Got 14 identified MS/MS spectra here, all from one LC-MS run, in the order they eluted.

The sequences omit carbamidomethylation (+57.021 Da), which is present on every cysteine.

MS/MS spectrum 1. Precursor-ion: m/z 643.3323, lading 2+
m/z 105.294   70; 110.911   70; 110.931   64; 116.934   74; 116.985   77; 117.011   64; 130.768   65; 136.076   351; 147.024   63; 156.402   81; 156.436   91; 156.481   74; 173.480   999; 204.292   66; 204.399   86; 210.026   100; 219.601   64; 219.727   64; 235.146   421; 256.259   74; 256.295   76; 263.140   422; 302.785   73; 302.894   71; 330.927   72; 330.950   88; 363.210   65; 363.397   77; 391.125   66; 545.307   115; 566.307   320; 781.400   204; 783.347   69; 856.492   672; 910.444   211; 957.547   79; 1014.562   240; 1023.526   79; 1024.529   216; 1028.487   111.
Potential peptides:
1. YVIENTPNAHK: strong
Precursor mass error: +3.0 ppm
Order not fixed by the main ion series: Y1-V2, N5-T6, P7-K11
Fragment assignments: 136.076 = immonium Y | 235.146 = a2 | 263.140 = b2 | 566.307 = y5 | 781.400 = y7 | 910.444 = y8 | 1023.526 = y9
Probably mixed in: ASIGTPLTPTATR, charge 2, m/z 643.36; its peaks: 545.307 = y5 | 856.492 = y8 | 957.547 = y9 | 1014.562 = y10

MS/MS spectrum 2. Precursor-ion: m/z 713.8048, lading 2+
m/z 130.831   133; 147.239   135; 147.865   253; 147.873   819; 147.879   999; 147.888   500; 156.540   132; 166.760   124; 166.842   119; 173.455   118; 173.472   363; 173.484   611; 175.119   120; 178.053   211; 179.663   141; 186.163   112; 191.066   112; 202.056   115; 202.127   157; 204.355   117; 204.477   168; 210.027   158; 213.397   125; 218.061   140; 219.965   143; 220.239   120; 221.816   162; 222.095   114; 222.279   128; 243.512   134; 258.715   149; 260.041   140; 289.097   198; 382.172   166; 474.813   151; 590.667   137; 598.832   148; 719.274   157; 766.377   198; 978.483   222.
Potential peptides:
1. CGACANVCPVYR: strong
Precursor mass error: -0.1 ppm
Order not fixed by the main ion series: C1-G2, A5-Y11
Fragment assignments: 175.119 = y1 | 218.061 = b2 | 289.097 = b3 | 978.483 = y8

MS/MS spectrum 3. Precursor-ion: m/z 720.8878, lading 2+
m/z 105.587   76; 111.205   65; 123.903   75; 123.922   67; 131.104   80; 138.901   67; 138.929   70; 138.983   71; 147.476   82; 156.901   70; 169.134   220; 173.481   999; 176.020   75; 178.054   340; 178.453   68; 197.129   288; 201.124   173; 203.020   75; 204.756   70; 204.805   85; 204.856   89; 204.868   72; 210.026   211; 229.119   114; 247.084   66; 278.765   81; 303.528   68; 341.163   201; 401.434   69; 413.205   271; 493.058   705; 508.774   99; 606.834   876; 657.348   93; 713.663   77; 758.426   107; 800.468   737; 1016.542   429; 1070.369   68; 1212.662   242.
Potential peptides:
1. VEPVTDPITGEKR: strong
Precursor mass error: -0.7 ppm
Order not fixed by the main ion series: V1-E2, P3-V4, T5-D6, P7-R13
Fragment assignments: 201.124 = a2 | 229.119 = b2 | 413.205 = PVTD internal | 508.774 = y9 2+ | 606.834 = y11 2+ | 800.468 = y7 | 1016.542 = y9 | 1212.662 = y11

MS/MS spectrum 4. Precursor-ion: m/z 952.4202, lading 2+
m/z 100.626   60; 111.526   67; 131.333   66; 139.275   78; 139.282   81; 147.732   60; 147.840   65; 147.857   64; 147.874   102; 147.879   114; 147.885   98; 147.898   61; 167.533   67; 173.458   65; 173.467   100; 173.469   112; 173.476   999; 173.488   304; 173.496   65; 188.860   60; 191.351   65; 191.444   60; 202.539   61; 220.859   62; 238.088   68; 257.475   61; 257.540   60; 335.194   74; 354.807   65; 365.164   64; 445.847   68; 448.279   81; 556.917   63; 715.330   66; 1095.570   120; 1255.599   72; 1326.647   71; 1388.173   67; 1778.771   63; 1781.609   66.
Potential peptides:
1. ATMNCACGYQAEVLSTK: strong
Precursor mass error: -0.8 ppm
Order not fixed by the main ion series: A1-C5, G8-V13, S15-K17
Fragment assignments: 335.194 = y3 | 448.279 = y4 | 1095.570 = y10 | 1255.599 = y11 | 1326.647 = y12

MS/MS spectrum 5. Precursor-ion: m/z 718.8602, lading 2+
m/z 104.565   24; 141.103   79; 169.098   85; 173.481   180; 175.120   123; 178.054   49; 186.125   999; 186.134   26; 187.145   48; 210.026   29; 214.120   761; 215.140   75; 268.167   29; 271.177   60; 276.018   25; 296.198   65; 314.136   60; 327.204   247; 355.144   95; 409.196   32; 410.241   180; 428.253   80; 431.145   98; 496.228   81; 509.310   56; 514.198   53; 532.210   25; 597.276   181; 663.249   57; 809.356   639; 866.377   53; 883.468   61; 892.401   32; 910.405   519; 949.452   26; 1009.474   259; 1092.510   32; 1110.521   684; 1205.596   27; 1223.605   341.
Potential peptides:
1. NVITVTPDTSMMK: very strong
Precursor mass error: +0.5 ppm
Order not fixed by the main ion series: N1-V2, P7-D8, M11-K13
Fragment assignments: 186.125 = a2 | 187.145 = IT-CO internal | 214.120 = b2 | 215.140 = IT internal | 314.136 = TPD internal | 327.204 = b3 | 409.196 = y3 | 410.241 = b4-H2O | 428.253 = b4 | 496.228 = y4 | 509.310 = b5-H2O | 532.210 = PDTSM internal | 597.276 = y5 | 663.249 = PDTSMM internal | 809.356 = y7 | 892.401 = y8-H2O | 910.405 = y8 | 1009.474 = y9 | 1092.510 = y10-H2O | 1110.521 = y10 | 1205.596 = y11-H2O | 1223.605 = y11

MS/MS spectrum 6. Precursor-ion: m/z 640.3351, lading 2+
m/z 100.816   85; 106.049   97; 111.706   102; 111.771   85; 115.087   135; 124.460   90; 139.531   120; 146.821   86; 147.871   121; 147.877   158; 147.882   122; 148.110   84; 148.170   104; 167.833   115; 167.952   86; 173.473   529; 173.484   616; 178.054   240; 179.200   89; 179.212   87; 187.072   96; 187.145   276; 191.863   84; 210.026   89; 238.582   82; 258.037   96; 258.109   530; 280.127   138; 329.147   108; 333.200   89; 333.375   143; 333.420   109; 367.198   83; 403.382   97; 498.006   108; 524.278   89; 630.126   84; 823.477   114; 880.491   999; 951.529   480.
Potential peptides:
1. AADAAGSTSFLIR: strong
Precursor mass error: -0.9 ppm
Order not fixed by the main ion series: A1-D3, S7-R13
Fragment assignments: 115.087 = a2 | 258.109 = b3 | 329.147 = b4 | 823.477 = y7 | 880.491 = y8 | 951.529 = y9

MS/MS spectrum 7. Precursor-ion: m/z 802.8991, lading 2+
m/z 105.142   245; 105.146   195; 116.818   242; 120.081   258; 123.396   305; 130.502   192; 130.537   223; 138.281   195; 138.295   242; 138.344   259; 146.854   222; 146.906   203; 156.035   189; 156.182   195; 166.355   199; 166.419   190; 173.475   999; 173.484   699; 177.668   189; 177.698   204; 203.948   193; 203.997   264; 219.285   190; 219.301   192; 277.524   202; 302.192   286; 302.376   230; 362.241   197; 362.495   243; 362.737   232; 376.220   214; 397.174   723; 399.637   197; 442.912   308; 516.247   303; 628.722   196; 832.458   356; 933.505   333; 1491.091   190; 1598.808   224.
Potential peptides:
1. (-17.03)-QLDGFQTGSQIATQK: strong
Precursor mass error: -0.3 ppm
Order not fixed by the main ion series: Q1-G4, F5-Q6, G8-A12, T13-K15
Fragment assignments: 120.081 = immonium F | 376.220 = y3 | 397.174 = b4 | 832.458 = y8 | 933.505 = y9

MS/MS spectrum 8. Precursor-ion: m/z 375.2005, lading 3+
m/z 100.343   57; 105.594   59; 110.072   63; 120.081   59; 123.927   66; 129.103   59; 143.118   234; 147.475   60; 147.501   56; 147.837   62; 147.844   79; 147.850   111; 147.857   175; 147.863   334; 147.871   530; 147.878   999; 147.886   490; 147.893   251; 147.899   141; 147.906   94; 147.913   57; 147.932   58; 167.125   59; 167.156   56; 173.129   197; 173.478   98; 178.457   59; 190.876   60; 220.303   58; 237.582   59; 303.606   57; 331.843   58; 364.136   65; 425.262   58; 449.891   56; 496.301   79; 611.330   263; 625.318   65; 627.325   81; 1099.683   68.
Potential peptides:
1. DGGLAVDAHLR: strong
Precursor mass error: +1.3 ppm
Order not fixed by the main ion series: D1-V6, H9-R11
Fragment assignments: 110.072 = immonium H | 425.262 = y3 | 496.301 = y4 | 611.330 = y5

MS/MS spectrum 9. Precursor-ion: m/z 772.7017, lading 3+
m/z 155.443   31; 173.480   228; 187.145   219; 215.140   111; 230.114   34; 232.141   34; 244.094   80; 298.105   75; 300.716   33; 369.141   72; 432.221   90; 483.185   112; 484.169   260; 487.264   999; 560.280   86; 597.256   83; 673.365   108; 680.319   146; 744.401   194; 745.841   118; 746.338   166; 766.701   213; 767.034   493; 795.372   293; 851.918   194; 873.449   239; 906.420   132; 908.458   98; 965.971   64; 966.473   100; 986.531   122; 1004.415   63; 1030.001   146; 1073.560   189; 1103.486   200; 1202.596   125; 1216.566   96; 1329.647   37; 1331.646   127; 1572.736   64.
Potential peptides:
1. QEGADLIVMGANTREEDPGASR: strong
Precursor mass error: +0.9 ppm
Order not fixed by the main ion series: Q1-E2, G3-A4, G10-D17, P18-R22
Fragment assignments: 230.114 = a2 | 244.094 = GAD internal | 298.105 = b3-NH3 | 369.141 = b4-NH3 | 483.185 = b5-H2O | 484.169 = b5-NH3 | 487.264 = y5 | 597.256 = b6-NH3 | 680.319 = y13 2+ | 745.841 = y14 2+ | 746.338 = y14 2+ M+1 | 766.701 = precursor-H2O 3+ | 767.034 = precursor-NH3 3+ | 795.372 = y15 2+ | 851.918 = y16 2+ | 906.420 = b17-H2O 2+ | 908.458 = y17 2+ | 965.971 = y18 2+ | 966.473 = y18 2+ M+1 | 1030.001 = y20 2+

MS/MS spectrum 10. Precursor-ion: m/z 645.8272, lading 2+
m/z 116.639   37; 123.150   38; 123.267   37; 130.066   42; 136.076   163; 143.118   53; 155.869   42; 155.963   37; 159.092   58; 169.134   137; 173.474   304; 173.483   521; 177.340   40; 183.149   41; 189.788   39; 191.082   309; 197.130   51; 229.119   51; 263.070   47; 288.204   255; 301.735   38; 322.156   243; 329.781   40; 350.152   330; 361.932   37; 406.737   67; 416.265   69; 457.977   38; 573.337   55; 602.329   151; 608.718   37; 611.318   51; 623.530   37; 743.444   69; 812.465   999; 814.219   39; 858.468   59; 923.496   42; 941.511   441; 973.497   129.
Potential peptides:
1. YWEPLGEGIAR: strong
Precursor mass error: -0.5 ppm
Order not fixed by the main ion series: Y1-W2, P4-L5, G6-E7, G8-R11
Fragment assignments: 136.076 = immonium Y | 159.092 = immonium W | 322.156 = a2 | 350.152 = b2 | 406.737 = y8 2+ | 416.265 = y4 | 602.329 = y6 | 812.465 = y8 | 923.496 = y9-H2O | 941.511 = y9

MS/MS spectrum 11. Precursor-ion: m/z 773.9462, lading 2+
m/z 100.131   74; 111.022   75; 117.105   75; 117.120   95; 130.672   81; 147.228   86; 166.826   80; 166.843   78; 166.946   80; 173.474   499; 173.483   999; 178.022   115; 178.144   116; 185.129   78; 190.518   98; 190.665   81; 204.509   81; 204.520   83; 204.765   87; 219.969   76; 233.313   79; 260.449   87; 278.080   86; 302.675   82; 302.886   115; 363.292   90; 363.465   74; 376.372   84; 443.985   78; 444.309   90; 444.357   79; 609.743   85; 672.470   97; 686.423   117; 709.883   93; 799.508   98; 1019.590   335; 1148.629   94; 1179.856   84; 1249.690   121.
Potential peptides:
1. ALLTEGYITVTPLR: strong
Precursor mass error: +0.8 ppm
Order not fixed by the main ion series: A1-L2, G6-Y7, T9-R14
Fragment assignments: 185.129 = b2 | 686.423 = y6 | 799.508 = y7 | 1019.590 = y9 | 1148.629 = y10 | 1249.690 = y11

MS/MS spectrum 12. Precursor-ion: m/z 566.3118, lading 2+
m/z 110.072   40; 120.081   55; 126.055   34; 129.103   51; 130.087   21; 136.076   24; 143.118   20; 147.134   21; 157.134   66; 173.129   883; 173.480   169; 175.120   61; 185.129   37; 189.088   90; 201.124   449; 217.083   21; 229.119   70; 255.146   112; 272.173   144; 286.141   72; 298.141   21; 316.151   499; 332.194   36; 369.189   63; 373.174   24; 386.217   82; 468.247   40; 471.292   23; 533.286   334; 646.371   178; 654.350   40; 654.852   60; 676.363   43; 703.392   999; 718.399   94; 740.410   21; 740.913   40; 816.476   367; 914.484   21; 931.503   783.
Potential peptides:
1. SLDLGLFNPR: very strong
Precursor mass error: +0.6 ppm
Order not fixed by the main ion series: S1-L2
Fragment assignments: 120.081 = immonium F | 173.129 = a2 | 175.120 = y1 | 201.124 = b2 | 229.119 = LD internal | 255.146 = y2-NH3 | 272.173 = y2 | 286.141 = DLG internal | 298.141 = b3-H2O | 316.151 = b3 | 369.189 = y3-NH3 | 386.217 = y3 | 468.247 = b5-H2O | 533.286 = y4 | 646.371 = y5 | 703.392 = y6 | 816.476 = y7 | 914.484 = y8-NH3 | 931.503 = y8

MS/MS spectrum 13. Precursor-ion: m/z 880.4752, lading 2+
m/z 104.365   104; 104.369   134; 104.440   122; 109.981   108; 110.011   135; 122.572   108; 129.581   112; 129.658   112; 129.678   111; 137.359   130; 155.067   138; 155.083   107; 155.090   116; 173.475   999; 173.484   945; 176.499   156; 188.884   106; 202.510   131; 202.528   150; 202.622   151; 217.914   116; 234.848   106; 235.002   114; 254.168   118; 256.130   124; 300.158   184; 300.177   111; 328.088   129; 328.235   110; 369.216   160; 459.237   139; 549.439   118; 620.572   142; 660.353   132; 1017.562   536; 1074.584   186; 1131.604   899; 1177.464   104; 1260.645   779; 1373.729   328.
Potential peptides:
1. ATTLLEGGPLFSVAPMR: strong
Precursor mass error: +1.1 ppm
Order not fixed by the main ion series: A1-L4, P9-F11, S12-R17
Fragment assignments: 155.083 = b2-H2O | 256.130 = b3-H2O | 300.158 = LEG internal | 369.216 = b4-H2O | 660.353 = y6 | 1017.562 = y9 | 1074.584 = y10 | 1131.604 = y11 | 1260.645 = y12 | 1373.729 = y13

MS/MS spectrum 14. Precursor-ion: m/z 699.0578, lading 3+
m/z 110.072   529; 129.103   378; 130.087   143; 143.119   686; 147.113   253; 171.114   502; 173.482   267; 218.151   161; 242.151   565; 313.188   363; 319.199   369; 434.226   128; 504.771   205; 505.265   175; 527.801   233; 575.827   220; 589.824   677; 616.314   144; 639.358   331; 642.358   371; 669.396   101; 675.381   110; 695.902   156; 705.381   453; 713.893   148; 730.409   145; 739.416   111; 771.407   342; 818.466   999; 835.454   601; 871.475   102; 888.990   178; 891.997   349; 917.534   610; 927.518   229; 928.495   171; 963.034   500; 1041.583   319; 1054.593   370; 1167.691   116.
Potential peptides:
1. AVAALKDVCIHVISLADTAK: very strong
Precursor mass error: +0.4 ppm
Order not fixed by the main ion series: V8-C9
Fragment assignments: 110.072 = immonium H | 129.103 = y1-H2O | 130.087 = y1-NH3 | 143.119 = a2 | 147.113 = y1 | 171.114 = b2 | 218.151 = y2 | 242.151 = b3 | 313.188 = b4 | 319.199 = y3 | 434.226 = y4 | 505.265 = y5 | 527.801 = y10 2+ | 575.827 = y11-NH3 2+ | 589.824 = b11 2+ | 639.358 = b12 2+ | 642.358 = y18 3+ | 669.396 = b7 | 675.381 = y19 3+ | 695.902 = b13 2+ | 705.381 = y7 | 713.893 = y13 2+ | 730.409 = b14-H2O 2+ | 739.416 = b14 2+ | 771.407 = y14 2+ | 818.466 = y8 | 835.454 = y15 2+ | 888.990 = b17 2+ | 891.997 = y16 2+ | 917.534 = y9 | 927.518 = y17 2+ | 928.495 = b9 | 963.034 = y18 2+ | 1041.583 = b10 | 1054.593 = y10

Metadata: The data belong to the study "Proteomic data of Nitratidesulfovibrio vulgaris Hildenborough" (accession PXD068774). Sample from Nitratidesulfovibrio vulgaris str. Hildenborough. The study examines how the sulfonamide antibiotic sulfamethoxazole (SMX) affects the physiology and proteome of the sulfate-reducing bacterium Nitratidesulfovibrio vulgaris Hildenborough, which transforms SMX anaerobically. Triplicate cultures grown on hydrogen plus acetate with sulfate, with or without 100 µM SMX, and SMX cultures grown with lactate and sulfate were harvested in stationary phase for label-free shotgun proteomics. The sample: strain: Hildenborough DSM 644; material: whole cell pellet; treatment: no sulfamethoxazole; dose: 0 µM; medium: hydrogen, acetate, sulfate; time: day 31, late stationary phase; extract: tryptic digest of crude extract. Protease for the digest: trypsin. Fragmentation was carried out by HCD, with Orbitrap Fusion as the instrument.